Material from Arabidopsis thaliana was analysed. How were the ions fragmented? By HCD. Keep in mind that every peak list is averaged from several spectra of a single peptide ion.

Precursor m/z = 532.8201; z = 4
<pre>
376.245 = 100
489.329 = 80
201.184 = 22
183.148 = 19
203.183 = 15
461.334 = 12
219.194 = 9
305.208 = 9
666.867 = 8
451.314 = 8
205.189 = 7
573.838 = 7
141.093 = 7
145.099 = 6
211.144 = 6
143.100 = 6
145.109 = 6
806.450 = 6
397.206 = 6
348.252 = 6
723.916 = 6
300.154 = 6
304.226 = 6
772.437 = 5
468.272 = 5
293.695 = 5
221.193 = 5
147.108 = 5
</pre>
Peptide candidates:
* (+304.21)-ALPPLADLARPEEK(+304.21): 90%
Modified residues: an iTRAQ 8-plex tag on the N-terminus and an iTRAQ 8-plex tag on K14
Backbone bonds with an ion: 6 of 13
Source protein: Probable glutamyl endopeptidase, chloroplastic (GEP, Q8VZF3)
Residues: 145-158
Stretches of unproven order: P3-L5, A6-D7, L8-R10, P11-E13
Assigned peaks: {"183.148": "internal LP-28", "211.144": "internal LP", "300.154": "internal LAD", "305.208": "cleaved tag", "348.252": "a1", "376.245": "b1", "397.206": "internal PLAD", "451.314": "y1", "461.334": "a2", "489.329": "b2", "573.838": "y7^2+", "666.867": "y9^2+", "806.450": "y4"}